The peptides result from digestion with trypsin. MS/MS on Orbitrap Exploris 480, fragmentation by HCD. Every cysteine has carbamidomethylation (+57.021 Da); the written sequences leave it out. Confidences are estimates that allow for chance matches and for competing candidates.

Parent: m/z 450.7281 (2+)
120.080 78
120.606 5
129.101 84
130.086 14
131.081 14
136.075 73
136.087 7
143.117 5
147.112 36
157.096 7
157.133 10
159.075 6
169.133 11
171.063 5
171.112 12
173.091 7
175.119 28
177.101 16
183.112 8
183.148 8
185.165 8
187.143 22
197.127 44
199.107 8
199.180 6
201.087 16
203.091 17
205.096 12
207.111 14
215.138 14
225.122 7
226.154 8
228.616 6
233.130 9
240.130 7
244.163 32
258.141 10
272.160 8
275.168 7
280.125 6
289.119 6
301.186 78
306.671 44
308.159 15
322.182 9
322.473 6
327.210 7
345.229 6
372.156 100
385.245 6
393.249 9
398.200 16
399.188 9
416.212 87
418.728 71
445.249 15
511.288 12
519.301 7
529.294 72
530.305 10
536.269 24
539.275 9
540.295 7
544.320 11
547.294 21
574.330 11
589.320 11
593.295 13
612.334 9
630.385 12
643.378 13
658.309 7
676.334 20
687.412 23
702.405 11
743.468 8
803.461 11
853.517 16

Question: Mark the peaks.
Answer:
129.101,y1-H2O
130.086,y1-NH3
147.112,y1
197.127,a2
207.111,b2-H2O
225.122,b2
226.154,y2-H2O
244.163,y2
301.186,y3
308.159,b3-CH4SO
372.156,b3
398.200,y4-H2O
399.188,y4-NH3
416.212,y4
418.728,precursor-CH4SO++
511.288,y5-H2O
529.294,y5
536.269,b5-CH4SO
612.334,y6-CH4SO
676.334,y6

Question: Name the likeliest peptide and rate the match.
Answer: [-17.0265]-QLM[+15.9949]LDGPK
Match probability: 0.99
Close rivals: none in contention

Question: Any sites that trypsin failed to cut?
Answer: No, none.

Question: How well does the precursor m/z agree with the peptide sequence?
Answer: The computed m/z is 450.7284; the error is therefore -0.7 ppm.